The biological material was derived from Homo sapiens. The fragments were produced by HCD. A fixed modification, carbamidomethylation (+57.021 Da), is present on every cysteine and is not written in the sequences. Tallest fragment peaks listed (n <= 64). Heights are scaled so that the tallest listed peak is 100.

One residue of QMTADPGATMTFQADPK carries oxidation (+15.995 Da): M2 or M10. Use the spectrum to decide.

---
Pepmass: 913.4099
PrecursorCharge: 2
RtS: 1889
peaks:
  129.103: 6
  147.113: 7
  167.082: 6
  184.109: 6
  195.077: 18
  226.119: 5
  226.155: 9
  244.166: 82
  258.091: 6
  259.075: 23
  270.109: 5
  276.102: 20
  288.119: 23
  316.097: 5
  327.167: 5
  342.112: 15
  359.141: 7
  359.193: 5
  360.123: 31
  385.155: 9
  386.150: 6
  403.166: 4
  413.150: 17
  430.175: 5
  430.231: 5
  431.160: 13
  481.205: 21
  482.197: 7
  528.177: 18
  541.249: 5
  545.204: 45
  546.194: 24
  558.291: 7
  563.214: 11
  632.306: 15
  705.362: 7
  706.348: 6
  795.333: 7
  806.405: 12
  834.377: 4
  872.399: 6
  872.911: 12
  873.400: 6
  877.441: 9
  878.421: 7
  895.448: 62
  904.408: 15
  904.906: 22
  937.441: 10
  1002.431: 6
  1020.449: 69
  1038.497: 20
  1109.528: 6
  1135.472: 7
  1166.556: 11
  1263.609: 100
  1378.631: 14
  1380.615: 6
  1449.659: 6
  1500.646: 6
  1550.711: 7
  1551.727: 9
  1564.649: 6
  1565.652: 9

Checked against b2 at 276.102, y9 at 1038.497 and y12 at 1263.609: M2 fits, no fit for M10. Answer: M2 (QM(+15.99)TADPGATMTFQADPK).

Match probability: 99%
Ions assigned: 129.103 [y1-18] | 147.113 [y1] | 226.119 [internal PGA] | 226.155 [y2-18] | 244.166 [y2] | 258.091 [b2-18] | 259.075 [b2-17] | 270.109 [internal DPG] | 276.102 [b2] | 288.119 [internal TAD] | 327.167 [internal PGAT] | 359.141 [b3-18] | 359.193 [y3] | 360.123 [b3-17] | 430.175 [b4-18] | 430.231 [y4] | 431.160 [b4-17] | 545.204 [b5-18] | 546.194 [b5-17] | 558.291 [y5] | 563.214 [b5] | 632.306 [y12^2] | 705.362 [y6] | 806.405 [y7] | 904.408 [p-18^2] | 904.906 [p-17^2] | 937.441 [y8] | 1038.497 [y9] | 1109.528 [y10] | 1166.556 [y11] | 1263.609 [y12] | 1378.631 [y13] | 1449.659 [y14] | 1550.711 [y15] | 1551.727 [y15 isotope] | 1564.649 [b15-18] | 1565.652 [b15-18 isotope]